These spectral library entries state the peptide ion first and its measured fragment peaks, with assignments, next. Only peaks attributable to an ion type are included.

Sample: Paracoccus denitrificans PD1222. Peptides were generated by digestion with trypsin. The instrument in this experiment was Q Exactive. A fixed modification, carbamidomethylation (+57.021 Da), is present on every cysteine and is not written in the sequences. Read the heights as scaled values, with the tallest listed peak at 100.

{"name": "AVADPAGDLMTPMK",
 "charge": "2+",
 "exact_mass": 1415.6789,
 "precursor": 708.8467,
 "ions": {"104.05": [3.2, "immonium M"],"129.10": [16.9, "y1-H2O"],"130.09": [3.4, "y1-NH3"],"141.10": [9.9, "int. PA-CO"],"143.12": [100.0, "a2"],"147.11": [9.4, "y1"],"159.08": [3.3, "int. AD-CO"],"169.10": [12.8, "int. PA"],"171.11": [91.5, "b2"],"185.09": [4.0, "int. DP-CO"],"187.07": [4.0, "int. AD"],"213.09": [3.6, "int. DP"],"226.12": [3.1, "int. PAG"],"242.15": [12.2, "b3"],"278.15": [4.7, "y2"],"284.12": [4.7, "int. ADP"],"286.14": [6.3, "int. VAD"],"341.15": [10.1, "int. DPAG"],"355.16": [9.0, "int. ADPA"],"357.18": [13.0, "b4"],"375.21": [27.1, "y3"],"454.23": [9.0, "b5"],"476.25": [11.6, "y4"],"530.76": [26.8, "y10++"],"585.27": [4.3, "int. PAGDLM"],"607.29": [6.4, "y5"],"720.37": [7.3, "y6"],"892.43": [16.8, "y8"],"963.47": [13.6, "y9"],"1060.52": [50.8, "y10"],"1175.55": [8.0, "y11"],"1246.58": [13.2, "y12"]}}
Chance of being right: 99%

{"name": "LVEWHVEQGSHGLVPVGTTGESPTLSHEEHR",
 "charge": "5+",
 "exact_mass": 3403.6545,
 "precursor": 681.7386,
 "ions": {"254.15": [6.3, "int. PVG"],"312.18": [15.7, "y2"],"342.20": [7.8, "b3"],"354.17": [4.6, "y5++"],"441.22": [6.2, "y3"],"454.23": [5.0, "y7++"],"553.27": [35.1, "y9++"],"570.26": [9.8, "y4"],"596.79": [35.6, "y10++"],"652.31": [7.3, "y11-H2O++"],"661.31": [11.9, "y11++"],"665.34": [6.7, "b5"],"671.33": [6.2, "b12-H2O++"],"678.14": [5.8, "p-H2O^5"],"678.34": [8.9, "p-H2O^5 isotope"],"678.54": [13.7, "p-H2O^5 2nd isotope"],"678.74": [7.7, "p-H2O^5 3rd isotope"],"689.82": [57.7, "y12++"],"707.32": [6.6, "y5"],"731.34": [5.5, "y13-H2O++"],"736.87": [37.6, "b13++"],"740.34": [27.3, "y13++"],"786.40": [100.0, "b14++"],"790.87": [4.8, "y14++"],"794.36": [23.4, "y6"],"810.37": [16.1, "y15-H2O++"],"819.38": [20.0, "y15++"],"834.93": [4.4, "b15++"],"884.46": [11.6, "b16++"],"907.45": [9.0, "y7"],"908.44": [19.0, "y17-H2O++"],"912.97": [9.0, "b17++"],"954.49": [6.6, "b18-H2O++"],"1008.49": [4.8, "y8"],"1105.54": [13.4, "y9"],"1571.80": [10.1, "b14"]}}
Chance of being right: 99%